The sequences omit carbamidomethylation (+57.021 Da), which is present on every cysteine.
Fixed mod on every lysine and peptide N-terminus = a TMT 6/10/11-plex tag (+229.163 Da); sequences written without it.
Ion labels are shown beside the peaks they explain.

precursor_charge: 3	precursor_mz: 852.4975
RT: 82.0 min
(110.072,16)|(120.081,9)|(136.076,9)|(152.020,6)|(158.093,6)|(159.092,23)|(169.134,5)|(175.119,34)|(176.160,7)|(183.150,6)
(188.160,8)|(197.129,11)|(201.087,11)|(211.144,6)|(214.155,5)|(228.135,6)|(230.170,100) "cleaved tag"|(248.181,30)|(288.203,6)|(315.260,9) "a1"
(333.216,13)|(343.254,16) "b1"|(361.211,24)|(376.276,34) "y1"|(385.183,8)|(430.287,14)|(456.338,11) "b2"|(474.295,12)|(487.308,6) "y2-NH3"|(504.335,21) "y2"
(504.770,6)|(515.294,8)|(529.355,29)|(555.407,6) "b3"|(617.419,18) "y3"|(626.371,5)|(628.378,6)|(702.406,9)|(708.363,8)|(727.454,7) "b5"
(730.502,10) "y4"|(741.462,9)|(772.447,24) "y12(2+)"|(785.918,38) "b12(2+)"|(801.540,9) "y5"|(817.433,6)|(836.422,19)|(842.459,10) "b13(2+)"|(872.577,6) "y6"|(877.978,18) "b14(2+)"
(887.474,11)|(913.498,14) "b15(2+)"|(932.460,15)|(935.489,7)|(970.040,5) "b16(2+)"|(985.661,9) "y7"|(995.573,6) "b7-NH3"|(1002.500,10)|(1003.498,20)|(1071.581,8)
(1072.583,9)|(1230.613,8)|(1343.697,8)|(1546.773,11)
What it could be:
#1 LLVGDREVQESDLAALLQK (prob. 0.99)
Chemical formula: C107[13C]8H197N27[15N]2O35
Monoisotopic mass: 2554.4736 Da
Share of listed intensity explained: 44%
Protein match: peptidylprolyl isomerase (Synpcc7942_1906, Q31LY3)
Location: 12-30
Species: Synechococcus elongatus
Looks chimeric with: MILDDDAWQIVR (2+), giving 175.119 -> y1; 474.295 -> b2; 702.406 -> b4; 817.433 -> b5; 887.474 -> y7; 932.460 -> b6; 1002.500 -> y8; 1003.498 -> b7; 1230.613 -> y10; 1343.697 -> y11

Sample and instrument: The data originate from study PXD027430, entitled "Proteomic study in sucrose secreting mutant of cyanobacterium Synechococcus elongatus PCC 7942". Organism: Synechococcus elongatus PCC 7942 = FACHB-805. Proteomic analysis of a Synechococcus elongatus PCC 7942 strain engineered for inducible sucrose secretion, to see how sucrose export changes the proteome. Samples were TMT-labelled and pooled, so the single run holds several conditions mixed together. Sample details: strain: PCC 7942. Enzymatic digestion was performed using trypsin. The instrument was Q Exactive HF.